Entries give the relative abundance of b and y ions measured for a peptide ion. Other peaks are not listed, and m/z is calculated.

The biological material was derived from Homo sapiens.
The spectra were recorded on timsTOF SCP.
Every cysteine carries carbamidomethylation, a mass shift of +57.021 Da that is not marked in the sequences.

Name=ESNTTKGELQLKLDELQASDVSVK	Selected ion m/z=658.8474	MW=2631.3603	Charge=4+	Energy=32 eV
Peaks
246.181[92] y2
333.213[79] y3
417.222[100] y8++
432.282[50] y4
547.309[9] y5
634.341[93] y6
705.378[33] y7
833.436[75] y8
836.959[42] y15++
843.931[81] b15++
946.520[71] y9
1201.606[9] b11

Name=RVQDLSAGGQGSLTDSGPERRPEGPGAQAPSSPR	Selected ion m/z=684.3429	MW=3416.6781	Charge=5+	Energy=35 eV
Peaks
272.148[68] y5++
272.172[40] y2
350.193[36] b6++
359.204[47] y3
384.235[39] b3
385.711[43] b7++
414.222[64] b8++
442.733[50] b9++
446.236[62] y4
499.262[34] b4
506.762[34] b10++
535.273[28] b11++
543.289[100] y5
612.346[34] b5
614.326[27] y6
685.855[36] b14++
699.378[68] b6
742.384[24] y7
743.368[32] b15++
770.416[52] b7
827.437[35] b8
863.921[35] b18++
884.458[30] b9
1006.493[18] b20++
1012.517[35] b10
1075.023[44] y21++
1153.560[16] y12
1156.571[33] b12
1267.621[31] y25++

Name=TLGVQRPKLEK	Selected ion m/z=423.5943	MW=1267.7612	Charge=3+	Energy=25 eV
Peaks
272.160[16] b3
276.155[16] y2
389.239[11] y3
440.772[8] b8++
499.311[16] y8++
527.822[100] y9++
561.835[19] b10++
584.364[30] y10++
614.387[9] y5
752.441[4] b7
880.536[4] b8
898.547[6] y7

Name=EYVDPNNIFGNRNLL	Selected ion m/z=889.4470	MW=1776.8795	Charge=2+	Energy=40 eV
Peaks
293.113[35] b2
392.182[100] b3
507.209[80] b4
515.330[86] y4
629.373[57] y5
686.394[57] y6
718.304[71] b6
832.347[70] b7
833.463[94] y7
945.431[44] b8
946.547[46] y8
1060.590[27] y9
1174.633[79] y10
1271.686[7] y11
1386.712[49] y12
1485.781[36] y13

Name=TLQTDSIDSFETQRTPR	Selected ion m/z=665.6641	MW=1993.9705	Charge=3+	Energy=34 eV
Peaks
343.198[91] b3
444.238[77] y7++
444.245[47] b4
559.272[75] b5
561.289[81] y9++
618.802[90] y10++
675.344[44] y11++
718.860[100] y12++
758.427[82] y6
776.374[98] y13++
826.897[86] y14++
890.927[98] y15++

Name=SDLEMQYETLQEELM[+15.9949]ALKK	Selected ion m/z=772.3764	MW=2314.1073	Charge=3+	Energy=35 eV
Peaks
275.208[39] y2
316.150[37] b3
360.228[59] y6++
388.292[27] y3
445.193[62] b4
459.329[34] y4
489.270[45] y8++
553.300[34] y9++
576.233[14] b5
660.366[29] y11++
704.292[16] b6
719.448[36] y6
724.887[45] y12++
806.419[56] y13++
848.491[16] y7
867.355[48] b7
870.448[49] y14++
935.968[29] y15++
977.534[31] y8
1000.489[100] y16++
1057.031[43] y17++
1105.592[29] y9
1114.545[28] y18++
1319.724[25] y11

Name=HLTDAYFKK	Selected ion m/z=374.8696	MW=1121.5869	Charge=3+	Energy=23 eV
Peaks
251.150[33] b2
275.208[28] y2
352.198[42] b3
422.276[35] y3
467.225[31] b4
538.262[75] b5
585.340[100] y4
656.377[32] y5
701.325[41] b6
771.404[21] y6
872.451[25] y7

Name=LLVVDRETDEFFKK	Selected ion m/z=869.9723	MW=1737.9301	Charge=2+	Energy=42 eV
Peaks
275.208[100] y2
422.276[89] y3
540.339[81] b5
569.345[60] y4
698.387[65] y5
926.531[81] b8
1041.557[85] b9